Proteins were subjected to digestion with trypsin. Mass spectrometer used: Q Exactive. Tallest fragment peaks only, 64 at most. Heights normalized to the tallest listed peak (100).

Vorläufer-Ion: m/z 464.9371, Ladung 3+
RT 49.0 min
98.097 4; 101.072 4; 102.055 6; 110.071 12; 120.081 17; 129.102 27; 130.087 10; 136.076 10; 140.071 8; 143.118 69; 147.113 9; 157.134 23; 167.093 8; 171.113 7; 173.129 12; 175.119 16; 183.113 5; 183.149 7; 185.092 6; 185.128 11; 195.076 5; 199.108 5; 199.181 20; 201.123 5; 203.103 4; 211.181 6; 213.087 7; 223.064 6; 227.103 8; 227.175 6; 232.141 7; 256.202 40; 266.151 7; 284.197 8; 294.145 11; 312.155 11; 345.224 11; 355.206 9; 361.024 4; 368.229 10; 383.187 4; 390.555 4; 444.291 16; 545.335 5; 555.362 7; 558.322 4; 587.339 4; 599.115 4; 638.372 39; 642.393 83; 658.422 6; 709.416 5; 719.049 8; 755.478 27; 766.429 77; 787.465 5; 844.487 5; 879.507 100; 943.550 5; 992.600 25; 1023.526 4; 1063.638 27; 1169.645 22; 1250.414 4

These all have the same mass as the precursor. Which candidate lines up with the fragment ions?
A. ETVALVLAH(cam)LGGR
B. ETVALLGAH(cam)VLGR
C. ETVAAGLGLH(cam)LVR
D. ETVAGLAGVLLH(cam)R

Candidate B. A count of matched b and y ions gives 5 for A, 11 for B, 3 for C and 3 for D.

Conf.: very likely
Ions assigned:
  879.507 y8
  766.429 y7
  638.372 y5
  1063.638 y10
  992.600 y9
  444.291 y4
  175.119 y1
  110.071 H immonium
  345.224 y3
  312.155 b3-H2O
  355.206 y6²⁺
  284.197 VAL internal
  213.087 b2-H2O
  232.141 y2
  102.055 a1
  709.416 y6
  203.103 a2
  383.187 b4-H2O